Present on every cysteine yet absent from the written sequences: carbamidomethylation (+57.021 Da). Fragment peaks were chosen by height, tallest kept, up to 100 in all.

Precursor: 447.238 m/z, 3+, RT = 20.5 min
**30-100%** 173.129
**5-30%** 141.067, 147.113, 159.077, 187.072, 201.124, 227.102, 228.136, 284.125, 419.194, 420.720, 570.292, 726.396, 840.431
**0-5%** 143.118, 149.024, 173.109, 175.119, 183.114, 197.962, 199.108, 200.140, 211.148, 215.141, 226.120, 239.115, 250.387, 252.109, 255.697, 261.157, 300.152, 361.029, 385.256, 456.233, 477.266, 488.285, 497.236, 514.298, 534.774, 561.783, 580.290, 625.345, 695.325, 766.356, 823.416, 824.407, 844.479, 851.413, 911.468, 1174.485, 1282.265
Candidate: SIADINTHNLNK [confident, 99%]
Mods: none; Formula: C56H94N18O20; Calculated mass: 1338.6892 Da; Backbone bonds with an ion: 9 of 11; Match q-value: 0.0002; Order not shown by the fragments: S1-I2, N9-L10
Peak identities:
147.11: y1
159.08: int AD-CO
173.13: a2
183.11: b2-H2O
187.07: int AD
200.14: int IN-CO
201.12: b2
228.14: int IN
239.12: int TH
252.11: int HN
261.16: y2
420.72: y7(2+)
477.27: y8(2+)
488.29: y4
534.77: y9(2+)
561.78: y10-NH3(2+)
570.29: y10(2+)
625.35: y5
726.40: y6
823.42: y7-NH3
840.43: y7

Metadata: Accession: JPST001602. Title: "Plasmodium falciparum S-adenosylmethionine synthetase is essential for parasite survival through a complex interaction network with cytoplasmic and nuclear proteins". Sample conditions: organism: Plasmodium falciparum; strain: NF54; extract: streptavidin pull-down of biotinylated proteins; method: nanoLC-MS/MS Orbitrap Exploris 480 DDA positive mode. The proteins underwent trypsin digestion. Fragmentation method: HCD.